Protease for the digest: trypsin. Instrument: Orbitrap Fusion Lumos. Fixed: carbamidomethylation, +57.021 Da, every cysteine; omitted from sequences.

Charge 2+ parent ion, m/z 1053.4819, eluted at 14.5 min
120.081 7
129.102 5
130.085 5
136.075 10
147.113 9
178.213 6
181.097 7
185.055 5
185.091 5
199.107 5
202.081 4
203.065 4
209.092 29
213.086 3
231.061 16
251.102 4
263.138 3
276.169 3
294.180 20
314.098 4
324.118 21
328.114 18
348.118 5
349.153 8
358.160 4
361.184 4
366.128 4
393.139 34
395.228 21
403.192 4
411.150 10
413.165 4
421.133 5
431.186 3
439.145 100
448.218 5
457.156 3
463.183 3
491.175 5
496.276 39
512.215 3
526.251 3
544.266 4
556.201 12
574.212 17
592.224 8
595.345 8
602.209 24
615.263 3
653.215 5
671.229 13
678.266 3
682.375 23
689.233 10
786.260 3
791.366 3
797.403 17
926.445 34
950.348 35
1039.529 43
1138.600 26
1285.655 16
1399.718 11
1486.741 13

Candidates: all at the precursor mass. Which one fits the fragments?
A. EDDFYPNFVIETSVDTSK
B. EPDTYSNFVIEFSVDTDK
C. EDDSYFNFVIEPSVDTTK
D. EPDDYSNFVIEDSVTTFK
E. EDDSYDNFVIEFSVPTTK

D: EPDDYSNFVIEDSVTTFK. Tally of matched b and y ions: 1 for A, 1 for B, 1 for C, 14 for D and 1 for E.

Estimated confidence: 99%
Peak labels: {"immonium F": 120.081, "y1-H2O": 129.102, "y1-NH3": 130.085, "immonium Y": 136.075, "y1": 147.113, "internal-DS-H2O": 185.055, "internal-PD-CO": 185.091, "a2": 199.107, "internal-SN": 202.081, "internal-DS": 203.065, "b2-H2O": 209.092, "internal-PD": 213.086, "internal-DD": 231.061, "internal-YS": 251.102, "y2-H2O": 276.169, "y2": 294.180, "b3-H2O": 324.118, "internal-PDD": 328.114, "internal-DYS-H2O": 348.118, "internal-SNF": 349.153, "internal-IED": 358.160, "internal-NFV": 361.184, "internal-DYS": 366.128, "y3": 395.228, "b4-H2O": 439.145, "internal-SNFV": 448.218, "b4": 457.156, "internal-PDDY": 491.175, "y4": 496.276, "internal-YSNF": 512.215, "y5": 595.345, "b5-H2O": 602.209, "y6": 682.375, "y7": 797.403, "y8": 926.445, "b8-H2O": 950.348, "y9": 1039.529, "y10": 1138.600, "y11": 1285.655, "y12": 1399.718, "y13": 1486.741}